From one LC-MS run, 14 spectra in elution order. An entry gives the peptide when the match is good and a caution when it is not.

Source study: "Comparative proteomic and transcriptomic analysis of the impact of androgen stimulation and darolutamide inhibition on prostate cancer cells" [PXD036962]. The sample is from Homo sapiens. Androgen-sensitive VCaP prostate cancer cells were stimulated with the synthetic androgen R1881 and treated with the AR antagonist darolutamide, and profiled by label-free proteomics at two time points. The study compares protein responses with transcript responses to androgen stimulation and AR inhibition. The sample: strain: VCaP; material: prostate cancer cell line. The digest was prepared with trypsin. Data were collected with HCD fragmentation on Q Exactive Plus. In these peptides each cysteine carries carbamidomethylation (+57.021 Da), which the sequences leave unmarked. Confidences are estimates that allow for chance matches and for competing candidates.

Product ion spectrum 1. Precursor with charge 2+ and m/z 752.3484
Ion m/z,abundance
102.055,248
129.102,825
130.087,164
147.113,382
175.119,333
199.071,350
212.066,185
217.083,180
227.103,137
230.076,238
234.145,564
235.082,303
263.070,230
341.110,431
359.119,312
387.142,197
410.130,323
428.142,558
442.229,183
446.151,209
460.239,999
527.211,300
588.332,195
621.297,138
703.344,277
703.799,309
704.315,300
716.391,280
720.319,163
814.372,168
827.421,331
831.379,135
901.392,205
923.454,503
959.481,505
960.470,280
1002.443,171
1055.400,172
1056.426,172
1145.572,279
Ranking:
1) (fo)-NSESVDQGAKPESK	90%
Mass error: -1.8 ppm; Backbone bonds with an ion: 9 of 13; Protein's organism: Homo sapiens; Measured neutral mass: 1502.682 Da; Residues whose order the peaks leave open: N1-S2, D6-Q7, G8-A9, P11-E12
Annotation: 102.055 -> imm E; 129.102 -> y1-H2O; 130.087 -> y1-NH3; 147.113 -> y1; 199.071 -> int(SE-H2O); 212.066 -> b2-H2O; 217.083 -> int(SE); 227.103 -> int(PE); 230.076 -> b2; 234.145 -> y2; 341.110 -> b3-H2O; 359.119 -> b3; 428.142 -> b4-H2O; 442.229 -> y4-H2O; 446.151 -> b4; 460.239 -> y4; 527.211 -> b5-H2O; 588.332 -> y5; 716.391 -> y7; 827.421 -> y8-NH3; 959.481 -> y9; 1145.572 -> y11

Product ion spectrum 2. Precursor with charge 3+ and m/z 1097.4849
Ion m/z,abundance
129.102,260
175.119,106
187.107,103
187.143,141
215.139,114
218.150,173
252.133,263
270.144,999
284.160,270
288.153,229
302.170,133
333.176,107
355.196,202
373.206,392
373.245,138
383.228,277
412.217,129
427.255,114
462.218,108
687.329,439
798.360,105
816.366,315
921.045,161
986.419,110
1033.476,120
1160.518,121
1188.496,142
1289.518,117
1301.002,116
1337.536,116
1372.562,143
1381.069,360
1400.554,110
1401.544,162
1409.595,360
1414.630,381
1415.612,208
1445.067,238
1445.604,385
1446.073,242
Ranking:
1) VSTLAGPSSDDENEEESKPEKEDEPQEDAK at M+1	70%
2) VSTLAGPSSDDEN(deam)EEESKPEKEDEPQEDAK	15%
Either deamidation, or the instrument picked a heavier isotope.
Protein's organism: Homo sapiens; Measured neutral mass: 3289.433 Da (M+1 peak)
Annotation, taking the likeliest candidate: 129.102 -> y1-H2O; 187.107 -> b2; 187.143 -> int(TL-CO); 215.139 -> int(TL); 218.150 -> y2; 270.144 -> b3-H2O; 284.160 -> int(STL-H2O); 288.153 -> b3; 302.170 -> int(STL); 333.176 -> y3; 355.196 -> int(KPE); 373.206 -> int(STLA); 383.228 -> b4-H2O; 462.218 -> y4; 687.329 -> y6; 798.360 -> y7-H2O; 816.366 -> y7; 1372.562 -> y24-NH3++; 1381.069 -> y24++; 1409.595 -> y25++; 1414.630 -> y12

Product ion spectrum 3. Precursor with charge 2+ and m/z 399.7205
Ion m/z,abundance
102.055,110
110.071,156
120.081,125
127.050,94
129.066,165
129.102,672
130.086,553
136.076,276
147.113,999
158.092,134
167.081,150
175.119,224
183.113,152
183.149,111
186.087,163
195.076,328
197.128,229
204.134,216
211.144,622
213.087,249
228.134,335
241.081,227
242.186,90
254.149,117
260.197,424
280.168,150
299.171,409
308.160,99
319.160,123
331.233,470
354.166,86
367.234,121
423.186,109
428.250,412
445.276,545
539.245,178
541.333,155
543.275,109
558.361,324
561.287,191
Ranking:
1) EE(-h2o)LNALK	45%
2) E(-h2o)ELNALK	45%
The site of the modification is ambiguous.
Protein's organism: Homo sapiens; Measured neutral mass: 797.426 Da
Annotation, taking the likeliest candidate: 102.055 -> a1; 129.102 -> y1-H2O; 130.086 -> y1-NH3; 147.113 -> y1; 158.092 -> int(NA-CO); 186.087 -> int(NA); 213.087 -> a2; 228.134 -> int(LN); 241.081 -> b2; 242.186 -> y2-H2O; 260.197 -> y2; 299.171 -> int(LNA); 331.233 -> y3; 354.166 -> b3; 428.250 -> y4-NH3; 445.276 -> y4; 539.245 -> b5; 541.333 -> y5-NH3; 558.361 -> y5

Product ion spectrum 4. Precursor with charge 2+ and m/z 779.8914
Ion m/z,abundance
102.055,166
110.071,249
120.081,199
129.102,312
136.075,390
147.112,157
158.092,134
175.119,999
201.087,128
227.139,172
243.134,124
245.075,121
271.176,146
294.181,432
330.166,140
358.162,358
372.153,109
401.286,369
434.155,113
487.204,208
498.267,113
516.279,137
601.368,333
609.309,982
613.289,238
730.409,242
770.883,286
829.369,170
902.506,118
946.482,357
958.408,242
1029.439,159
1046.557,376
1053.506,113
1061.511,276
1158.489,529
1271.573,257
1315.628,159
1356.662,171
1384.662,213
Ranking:
1) (fo)-VVDRDSEEAEIIR	55%
Measured neutral mass: 1557.768 Da
Annotation: 102.055 -> imm E; 158.092 -> y1-NH3; 175.119 -> y1; 201.087 -> int(EA); 227.139 -> b2; 243.134 -> int(EI); 271.176 -> y2-NH3; 401.286 -> y3; 498.267 -> b4; 601.368 -> y5; 609.309 -> y10++; 613.289 -> b5; 730.409 -> y6; 770.883 -> precursor-H2O++; 829.369 -> b7; 946.482 -> y8; 958.408 -> b8; 1029.439 -> b9; 1061.511 -> y9; 1158.489 -> b10; 1271.573 -> b11; 1356.662 -> a12; 1384.662 -> b12

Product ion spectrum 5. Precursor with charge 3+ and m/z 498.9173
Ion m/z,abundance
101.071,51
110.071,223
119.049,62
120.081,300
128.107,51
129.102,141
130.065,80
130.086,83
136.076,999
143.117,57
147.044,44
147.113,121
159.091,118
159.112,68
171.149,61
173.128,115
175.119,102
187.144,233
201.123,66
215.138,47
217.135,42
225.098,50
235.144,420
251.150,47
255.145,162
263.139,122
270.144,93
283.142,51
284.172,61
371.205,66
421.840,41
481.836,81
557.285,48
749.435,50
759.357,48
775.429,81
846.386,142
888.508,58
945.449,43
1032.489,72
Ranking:
1) YVVTSVSW(ox)WSHK	70%
Measured neutral mass: 1493.730 Da
Annotation: 110.071 -> imm H; 129.102 -> y1-H2O; 130.086 -> y1-NH3; 136.076 -> imm Y; 147.113 -> y1; 159.091 -> imm W; 173.128 -> int(VT-CO); 201.123 -> int(VT); 225.098 -> int(SH); 235.144 -> a2; 263.139 -> b2; 270.144 -> y4-H2O++; 284.172 -> y2; 371.205 -> y3; 557.285 -> y4; 759.357 -> y5; 846.386 -> y6; 945.449 -> y7; 1032.489 -> y8

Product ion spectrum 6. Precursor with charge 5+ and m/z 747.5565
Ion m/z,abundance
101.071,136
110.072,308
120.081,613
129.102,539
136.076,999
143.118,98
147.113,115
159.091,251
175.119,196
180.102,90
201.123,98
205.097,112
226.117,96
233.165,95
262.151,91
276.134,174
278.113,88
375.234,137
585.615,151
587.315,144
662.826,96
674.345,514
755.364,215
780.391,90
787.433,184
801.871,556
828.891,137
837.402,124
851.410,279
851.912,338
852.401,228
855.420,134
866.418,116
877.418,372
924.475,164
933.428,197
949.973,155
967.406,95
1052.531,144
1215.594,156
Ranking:
1) KVELSSSSQHGPSYDVYNPFYMYQHISPDLSR at M+2	80%
2) KVELSSSSQHGPSYDVYN(deam)PFYMYQHISPDLSR at M+1	5%
Either deamidation, or the instrument picked a heavier isotope.
Protein's organism: Homo sapiens; Measured neutral mass: 3732.746 Da (M+2 peak)
Annotation, taking the likeliest candidate: 101.071 -> imm Q; 110.072 -> imm H; 120.081 -> imm F; 136.076 -> imm Y; 175.119 -> y1; 201.123 -> int(LS); 262.151 -> y2; 278.113 -> int(YN); 375.234 -> y3; 587.315 -> y5; 662.826 -> b13++; 674.345 -> y6; 755.364 -> y12++; 787.433 -> y7; 801.871 -> b15++; 828.891 -> y13++; 851.410 -> b16++; 851.912 -> b16++ isotope; 877.418 -> y14++; 924.475 -> y8; 1052.531 -> y9; 1215.594 -> y10

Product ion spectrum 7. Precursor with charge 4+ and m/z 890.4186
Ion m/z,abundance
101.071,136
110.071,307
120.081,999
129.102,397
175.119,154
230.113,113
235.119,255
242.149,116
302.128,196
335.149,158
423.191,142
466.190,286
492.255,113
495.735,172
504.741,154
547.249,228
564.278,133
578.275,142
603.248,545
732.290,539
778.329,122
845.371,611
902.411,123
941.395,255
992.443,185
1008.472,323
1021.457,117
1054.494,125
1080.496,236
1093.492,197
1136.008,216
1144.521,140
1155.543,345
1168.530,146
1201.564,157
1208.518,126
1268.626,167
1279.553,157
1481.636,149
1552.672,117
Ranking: unknown
Measured neutral mass: 3557.645 Da

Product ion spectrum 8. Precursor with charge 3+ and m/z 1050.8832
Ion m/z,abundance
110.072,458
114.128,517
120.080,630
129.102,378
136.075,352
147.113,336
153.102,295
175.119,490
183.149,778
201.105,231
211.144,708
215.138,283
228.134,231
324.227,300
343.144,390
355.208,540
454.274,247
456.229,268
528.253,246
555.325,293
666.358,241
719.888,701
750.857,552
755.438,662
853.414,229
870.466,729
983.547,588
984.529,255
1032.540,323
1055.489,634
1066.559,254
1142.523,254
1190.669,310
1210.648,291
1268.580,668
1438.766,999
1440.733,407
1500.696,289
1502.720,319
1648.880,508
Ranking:
1) IPLPGTNCMASGSITPLPMNLLDSLTVHAK at M+2	85%
Backbone bonds with an ion: 14 of 29; Protein's organism: Homo sapiens; Measured neutral mass: 3149.628 Da (M+2 peak); Residues whose order the peaks leave open: I1-P2, P4-C8, M9-A10, G12-T15, P16-L17, P18-L21, S24-L25, H28-A29
Annotation: 110.072 -> imm H; 129.102 -> y1-H2O; 147.113 -> y1; 183.149 -> a2; 211.144 -> b2; 215.138 -> int(IT); 228.134 -> int(NL); 324.227 -> b3; 343.144 -> int(PMN); 355.208 -> y3; 454.274 -> y4; 456.229 -> int(LPMN); 555.325 -> y5; 666.358 -> int(PLPMNL); 719.888 -> y13++; 755.438 -> y7; 853.414 -> b8; 870.466 -> y8; 983.547 -> y9; 1055.489 -> b10; 1142.523 -> b11; 1268.580 -> b13-H2O; 1438.766 -> y13; 1500.696 -> b15; 1648.880 -> y15

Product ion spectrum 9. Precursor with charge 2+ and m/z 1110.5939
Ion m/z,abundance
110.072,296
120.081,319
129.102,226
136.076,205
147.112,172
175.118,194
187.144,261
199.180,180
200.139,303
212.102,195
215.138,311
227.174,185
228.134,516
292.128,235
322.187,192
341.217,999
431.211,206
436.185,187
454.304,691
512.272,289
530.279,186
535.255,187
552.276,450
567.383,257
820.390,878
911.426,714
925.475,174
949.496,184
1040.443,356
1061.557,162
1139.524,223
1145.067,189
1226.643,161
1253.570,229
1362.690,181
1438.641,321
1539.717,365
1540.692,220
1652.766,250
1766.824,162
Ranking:
1) NLLLLLTGQNVEPFDTEFR at M+1	99%
Backbone bonds with an ion: 12 of 18; Protein's organism: Homo sapiens; Measured neutral mass: 2219.173 Da (M+1 peak); Residues whose order the peaks leave open: N1-L2, G8-Q9, V11-E12, P13-D15, T16-E17
Annotation: 120.081 -> imm F; 175.118 -> y1; 187.144 -> int(LT-CO); 199.180 -> int(LL-CO); 200.139 -> a2; 215.138 -> int(LT); 227.174 -> int(LL); 228.134 -> b2; 322.187 -> y2; 341.217 -> b3; 454.304 -> b4; 535.255 -> y4-NH3; 552.276 -> y4; 567.383 -> b5; 911.426 -> y7; 1139.524 -> y9; 1253.570 -> y10; 1438.641 -> y12; 1539.717 -> y13; 1652.766 -> y14

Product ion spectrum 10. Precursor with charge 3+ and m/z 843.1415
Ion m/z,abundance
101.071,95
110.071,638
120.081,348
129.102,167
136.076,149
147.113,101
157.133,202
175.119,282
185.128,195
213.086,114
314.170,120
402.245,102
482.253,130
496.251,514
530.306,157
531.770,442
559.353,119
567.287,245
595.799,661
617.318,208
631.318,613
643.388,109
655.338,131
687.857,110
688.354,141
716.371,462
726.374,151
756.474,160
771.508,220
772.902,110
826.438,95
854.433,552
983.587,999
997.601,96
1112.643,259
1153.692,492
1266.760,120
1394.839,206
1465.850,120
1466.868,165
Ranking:
1) (fo)-RDELLAQHAAGALGLPDLVAVLTR	50%
Measured neutral mass: 2526.403 Da
Annotation: 101.071 -> imm Q; 110.071 -> imm H; 157.133 -> int(LA-CO); 175.119 -> y1; 185.128 -> int(LA); 213.086 -> int(PD); 496.251 -> b8++; 531.770 -> b9++; 559.353 -> y5; 567.287 -> b10++; 595.799 -> b11++; 631.318 -> b12++; 655.338 -> b5; 687.857 -> b13++; 688.354 -> b13++ isotope; 716.371 -> b14++; 726.374 -> b6; 771.508 -> y7; 772.902 -> b15++; 826.438 -> a7; 854.433 -> b7; 983.587 -> y9; 1153.692 -> y11; 1266.760 -> y12; 1394.839 -> y14

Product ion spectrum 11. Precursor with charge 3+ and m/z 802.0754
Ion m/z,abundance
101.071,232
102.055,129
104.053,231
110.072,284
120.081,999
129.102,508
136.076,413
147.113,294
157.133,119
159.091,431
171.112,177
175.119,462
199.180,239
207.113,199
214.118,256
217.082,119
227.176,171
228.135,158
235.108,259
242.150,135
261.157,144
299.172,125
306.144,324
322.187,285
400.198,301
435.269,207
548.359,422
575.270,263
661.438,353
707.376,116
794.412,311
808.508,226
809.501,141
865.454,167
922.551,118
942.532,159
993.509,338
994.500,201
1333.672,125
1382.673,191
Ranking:
1) MKELAGMFLSEDENFLLLFR at M+1	90%
Backbone bonds with an ion: 7 of 19; Protein's organism: Homo sapiens; Measured neutral mass: 2403.204 Da (M+1 peak); Residues whose order the peaks leave open: M1-E13
Annotation: 102.055 -> imm E; 104.053 -> imm M; 120.081 -> imm F; 175.119 -> y1; 242.150 -> int(LAG); 322.187 -> y2; 435.269 -> y3; 548.359 -> y4; 661.438 -> y5; 808.508 -> y6; 922.551 -> y7

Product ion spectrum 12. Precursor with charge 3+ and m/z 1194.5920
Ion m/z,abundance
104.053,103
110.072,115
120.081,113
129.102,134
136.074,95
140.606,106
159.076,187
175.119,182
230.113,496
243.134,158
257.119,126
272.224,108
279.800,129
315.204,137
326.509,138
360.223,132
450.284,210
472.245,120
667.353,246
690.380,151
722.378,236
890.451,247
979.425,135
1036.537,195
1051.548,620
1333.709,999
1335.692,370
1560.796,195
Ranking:
1) TGALEGPEVDGFVKDMMELVQ(deam)PSISGVDLDKFR at M+1	30%
2) TGALEGPEVDGFVKDMMELVQPSISGVDLDKFR at M+2	25%
Either deamidation, or the instrument picked a heavier isotope.
Measured neutral mass: 3580.754 Da (M+1 peak)
Annotation, taking the likeliest candidate: 104.053 -> imm M; 120.081 -> imm F; 159.076 -> b2; 175.119 -> y1; 230.113 -> b3; 243.134 -> int(LE); 450.284 -> y3; 472.245 -> b5; 667.353 -> y12++; 1036.537 -> y9; 1333.709 -> y12

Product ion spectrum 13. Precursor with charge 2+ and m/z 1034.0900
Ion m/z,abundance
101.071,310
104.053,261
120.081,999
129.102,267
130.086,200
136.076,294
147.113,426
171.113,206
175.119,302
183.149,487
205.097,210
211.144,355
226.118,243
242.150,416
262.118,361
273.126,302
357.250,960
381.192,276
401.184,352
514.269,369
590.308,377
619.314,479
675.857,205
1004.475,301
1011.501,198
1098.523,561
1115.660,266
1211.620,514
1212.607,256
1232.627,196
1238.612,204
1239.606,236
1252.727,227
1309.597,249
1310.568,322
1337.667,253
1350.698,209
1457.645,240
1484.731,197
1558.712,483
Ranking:
1) (fo)-LMQITSLHSLNAFLLPIK	40%
Measured neutral mass: 2066.165 Da
Annotation: 101.071 -> imm Q; 104.053 -> imm M; 120.081 -> imm F; 129.102 -> y1-H2O; 130.086 -> y1-NH3; 147.113 -> y1; 273.126 -> b2; 357.250 -> y3; 401.184 -> b3; 514.269 -> b4; 1252.727 -> y11; 1337.667 -> b12; 1484.731 -> b13

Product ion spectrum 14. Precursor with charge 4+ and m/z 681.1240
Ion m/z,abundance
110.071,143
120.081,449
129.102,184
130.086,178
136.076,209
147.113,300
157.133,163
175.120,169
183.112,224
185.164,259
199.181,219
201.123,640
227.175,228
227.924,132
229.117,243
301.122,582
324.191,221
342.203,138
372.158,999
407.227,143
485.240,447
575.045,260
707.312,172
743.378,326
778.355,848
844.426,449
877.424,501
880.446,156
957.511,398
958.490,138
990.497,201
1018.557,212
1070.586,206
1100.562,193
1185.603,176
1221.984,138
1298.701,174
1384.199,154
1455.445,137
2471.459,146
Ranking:
1) EVLAGDSVHSLLSILDIITGHAAPYK at M+2	90%
Backbone bonds with an ion: 9 of 25; Protein's organism: Homo sapiens; Measured neutral mass: 2720.467 Da (M+2 peak); Residues whose order the peaks leave open: E1-V2, A4-I14, L15-D16, G20-A23, P24-Y25
Annotation: 110.071 -> imm H; 129.102 -> y1-H2O; 130.086 -> y1-NH3; 136.076 -> imm Y; 147.113 -> y1; 201.123 -> a2; 229.117 -> b2; 324.191 -> b3-H2O; 342.203 -> b3; 407.227 -> y3; 743.378 -> y7; 844.426 -> y8; 957.511 -> y9; 1070.586 -> y10; 1298.701 -> y12